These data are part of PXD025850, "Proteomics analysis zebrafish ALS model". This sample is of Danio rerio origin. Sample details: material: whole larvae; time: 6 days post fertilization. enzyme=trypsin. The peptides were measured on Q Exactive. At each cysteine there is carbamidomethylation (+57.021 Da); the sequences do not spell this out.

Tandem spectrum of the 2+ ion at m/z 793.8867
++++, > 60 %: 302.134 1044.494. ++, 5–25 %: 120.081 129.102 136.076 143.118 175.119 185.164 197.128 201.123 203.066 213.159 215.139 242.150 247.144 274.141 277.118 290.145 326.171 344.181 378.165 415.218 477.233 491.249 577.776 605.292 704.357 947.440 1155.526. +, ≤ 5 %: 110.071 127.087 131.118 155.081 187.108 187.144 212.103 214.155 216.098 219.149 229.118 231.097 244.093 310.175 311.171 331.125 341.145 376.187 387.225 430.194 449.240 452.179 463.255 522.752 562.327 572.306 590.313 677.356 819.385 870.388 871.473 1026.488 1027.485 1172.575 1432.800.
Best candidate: SDVLQPGADVSLDDR, probability 0.99
Matched intensity: 64%
Bond coverage: 10 of 14
Source protein: SEC24 homolog C, COPII coat complex component (sec24c, A0A0R4IAZ9)
Protein's organism: Danio rerio
Order not shown by the fragments: S1-D2, G7-A8, S11-D13
Labelled peaks:
  175.119 y1
  290.145 y2
  605.292 y5
  704.357 y6
  819.385 y7
  947.440 y9
  1044.494 y10
  522.752 y10 2+
  203.066 b2
  302.134 b3
  415.218 b4
  1026.488 y10-H2O
  1155.526 y11-NH3
  577.776 y11-H2O 2+
  274.141 a3
  387.225 a4
  127.087 internal-PG-CO
  155.081 internal-PG
  185.164 internal-VL-CO
  187.108 internal-VS
  201.123 internal-SL
  213.159 internal-VL
  214.155 internal-LQ-CO
  229.118 internal-LD
  242.150 internal-LQ
  244.093 internal-GAD
  341.145 internal-PGAD
  1027.485 y10-H2O isotope